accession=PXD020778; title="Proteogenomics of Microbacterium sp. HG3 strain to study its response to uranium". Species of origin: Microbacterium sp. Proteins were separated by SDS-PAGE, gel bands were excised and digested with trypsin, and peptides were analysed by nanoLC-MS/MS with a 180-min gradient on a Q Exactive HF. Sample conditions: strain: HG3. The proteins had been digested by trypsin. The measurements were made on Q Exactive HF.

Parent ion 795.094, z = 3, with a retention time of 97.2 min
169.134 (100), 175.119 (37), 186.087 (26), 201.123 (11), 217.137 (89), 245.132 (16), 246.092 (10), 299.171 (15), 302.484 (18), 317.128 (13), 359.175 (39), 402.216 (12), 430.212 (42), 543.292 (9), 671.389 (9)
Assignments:
a_2: 217.137
b_4: 430.212
b_3: 359.175
y_1: 175.119
int NA: 186.087
b_2: 245.132
int NAI: 299.171
int MNA: 317.128
a_4: 402.216
int MN: 246.092
b_5: 543.292
y_6: 671.389
Proposed sequence: LMNAITALLEEIRDEKAPAER (65%); or LMNAITALLEELRDEKAPAER (20%)
The sequence fits with Ile and with Leu.
Precursor neutral mass: 2382.260 Da